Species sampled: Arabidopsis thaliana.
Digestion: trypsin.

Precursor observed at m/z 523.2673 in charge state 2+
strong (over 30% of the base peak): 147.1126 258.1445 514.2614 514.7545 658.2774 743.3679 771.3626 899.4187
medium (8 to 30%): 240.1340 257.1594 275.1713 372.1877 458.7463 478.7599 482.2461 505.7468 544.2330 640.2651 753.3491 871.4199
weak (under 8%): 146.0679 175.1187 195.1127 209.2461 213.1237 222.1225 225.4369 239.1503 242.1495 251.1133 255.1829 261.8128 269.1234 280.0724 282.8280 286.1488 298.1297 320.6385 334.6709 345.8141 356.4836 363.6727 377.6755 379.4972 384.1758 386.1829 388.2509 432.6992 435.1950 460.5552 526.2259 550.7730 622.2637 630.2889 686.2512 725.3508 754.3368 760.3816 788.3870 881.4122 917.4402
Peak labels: 147.1126 [y1 +K]; 275.1713 [y2 +Q]; 388.2509 [y3 +L]; 760.3816 [y6 +EEN]; 458.7463 [y7²⁺ +R]; 286.1488 [b2 +ER]; 544.2330 [b4 +EE]; 658.2774 [b5 +N]; 771.3626 [b6 +L]; 386.1829 [b6²⁺]; 899.4187 [b7 +Q]; 257.1594 [y2-H2O]; 258.1445 [y2-NH3]; 269.1234 [b2-NH3]; 526.2259 [b4-H2O]; 640.2651 [b5-H2O]; 320.6385 [b5-H2O²⁺]; 753.3491 [b6-H2O]; 754.3368 [b6-NH3]; 377.6755 [b6-NH3²⁺]; 881.4122 [b7-H2O]; 743.3679 [a6]; 871.4199 [a7]; 514.2614 [precursor-H2O²⁺]; 514.7545 [precursor-NH3²⁺]; 242.1495 [internal-LQ]
Leading candidate: EREENLQK (confidence 0.99)
Formula: C42H72N14O17 | Theoretical neutral mass: 1044.5200 Da | Cleavages seen: 6 of 7 | Observed mass: 1044.520 Da | Stretches of unproven order: none